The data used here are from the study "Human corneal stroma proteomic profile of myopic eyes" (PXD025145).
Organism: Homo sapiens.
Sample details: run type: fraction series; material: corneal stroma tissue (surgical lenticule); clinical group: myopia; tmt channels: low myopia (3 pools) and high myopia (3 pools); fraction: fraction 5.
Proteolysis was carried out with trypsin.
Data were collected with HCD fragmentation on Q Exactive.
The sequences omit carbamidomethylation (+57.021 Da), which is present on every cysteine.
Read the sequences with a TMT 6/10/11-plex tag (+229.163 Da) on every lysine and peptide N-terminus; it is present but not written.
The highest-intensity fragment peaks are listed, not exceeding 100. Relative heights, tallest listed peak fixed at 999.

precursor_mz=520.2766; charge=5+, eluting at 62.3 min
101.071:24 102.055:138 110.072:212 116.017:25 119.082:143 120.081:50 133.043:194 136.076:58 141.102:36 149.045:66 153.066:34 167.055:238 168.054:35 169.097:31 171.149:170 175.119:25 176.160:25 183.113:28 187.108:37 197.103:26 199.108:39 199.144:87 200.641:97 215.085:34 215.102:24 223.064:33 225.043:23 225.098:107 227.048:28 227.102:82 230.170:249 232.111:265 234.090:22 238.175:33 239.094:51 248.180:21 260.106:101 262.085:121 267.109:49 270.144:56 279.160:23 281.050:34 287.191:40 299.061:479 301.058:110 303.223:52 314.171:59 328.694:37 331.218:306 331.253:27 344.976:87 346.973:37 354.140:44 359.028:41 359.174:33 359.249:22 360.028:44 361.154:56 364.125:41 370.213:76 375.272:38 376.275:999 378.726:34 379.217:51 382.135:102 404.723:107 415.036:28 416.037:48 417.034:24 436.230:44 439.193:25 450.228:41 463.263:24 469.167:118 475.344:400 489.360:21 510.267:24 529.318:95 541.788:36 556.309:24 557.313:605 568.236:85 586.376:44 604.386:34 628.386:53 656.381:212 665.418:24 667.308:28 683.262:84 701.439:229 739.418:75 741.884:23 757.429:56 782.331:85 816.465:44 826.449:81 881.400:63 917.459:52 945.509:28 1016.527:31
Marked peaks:
imm. E: 102.055
imm. H: 110.072
imm. C(cam): 133.043
tag ion: 230.170
y(2)(2+): 238.175
a(1): 303.223
VVD internal: 314.171
b(1): 331.218
SHE internal: 354.140
CVV internal: 359.174
y(1)-NH3: 359.249
VTC internal: 361.154
HED-H2O internal: 364.125
y(1): 376.275
HED internal: 382.135
DVSH internal: 439.193
SHED internal: 469.167
y(2): 475.344
a(3): 529.318
y(7)(2+): 541.788
b(3): 557.313
y(3)-H2O: 586.376
y(3): 604.386
a(4): 628.386
b(4): 656.381
y(4): 701.439
b(5)-H2O: 739.418
y(11)(2+): 741.884
b(5): 757.429
y(5): 816.465
b(6): 917.459
y(6): 945.509
b(7): 1016.527
Possible sequences: {"TPEVTCVVVDVSHEDPEVK": 0.99}
Modifications: only the fixed ones; Formula: C107[13C]8H187N25[15N]2O38S; Calculated mass: 2596.3460 Da; Precursor error: +0.2 ppm; Bond coverage: 14 of 18; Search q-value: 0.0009; Observed mass: 2596.347 Da; Residues the ladder does not order: P2-E3, V9-S12